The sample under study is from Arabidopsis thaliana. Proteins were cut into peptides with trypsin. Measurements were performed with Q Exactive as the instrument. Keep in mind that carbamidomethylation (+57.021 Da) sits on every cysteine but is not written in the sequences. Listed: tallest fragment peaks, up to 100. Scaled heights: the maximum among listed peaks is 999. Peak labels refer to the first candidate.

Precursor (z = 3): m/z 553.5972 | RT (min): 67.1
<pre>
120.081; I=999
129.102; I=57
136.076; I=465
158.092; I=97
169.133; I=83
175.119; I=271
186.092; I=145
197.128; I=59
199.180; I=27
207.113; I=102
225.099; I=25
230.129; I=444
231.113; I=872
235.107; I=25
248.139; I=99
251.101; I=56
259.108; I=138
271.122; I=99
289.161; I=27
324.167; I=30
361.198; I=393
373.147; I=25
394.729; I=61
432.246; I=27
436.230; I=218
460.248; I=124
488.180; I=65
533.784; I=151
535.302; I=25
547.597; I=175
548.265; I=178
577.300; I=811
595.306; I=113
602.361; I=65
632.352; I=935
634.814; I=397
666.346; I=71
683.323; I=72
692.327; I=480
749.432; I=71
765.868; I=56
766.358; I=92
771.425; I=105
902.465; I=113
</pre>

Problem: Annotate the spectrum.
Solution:
m/z 175.12: y1
m/z 289.16: y3
m/z 436.23: y4
m/z 535.30: y5
m/z 632.35: y6
m/z 394.73: y7(2+)
m/z 460.25: y8(2+)
m/z 533.78: y9(2+)
m/z 577.30: y10(2+)
m/z 634.81: y11(2+)
m/z 692.33: y12(2+)
m/z 765.87: y13(2+)
m/z 158.09: y1-17
m/z 771.43: y7-17
m/z 902.47: y8-17
m/z 683.32: y12-18(2+)
m/z 259.11: b2-17
m/z 373.15: b3-18
m/z 488.18: b4-18
m/z 248.14: a2
m/z 547.60: parent-18(3+)
m/z 169.13: internal PV-28
m/z 197.13: internal PV
m/z 207.11: internal SF-28
m/z 235.11: internal SF
m/z 120.08: imm F

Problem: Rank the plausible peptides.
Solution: QFDDSFMRPVFGGR
Conf.: 99%

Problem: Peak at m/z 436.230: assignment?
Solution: The peak at m/z 436.230 belongs to y4, i.e. the last 4 residues (FGGR), charge 1+.

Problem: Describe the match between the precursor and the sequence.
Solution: The calculated value is m/z 553.5963, and the resulting error is +1.6 ppm.

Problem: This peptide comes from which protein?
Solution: Sodium/hydrogen exchanger 1 (NHX1, Q68KI4), residues 504 to 517 (shared; other genes: 2).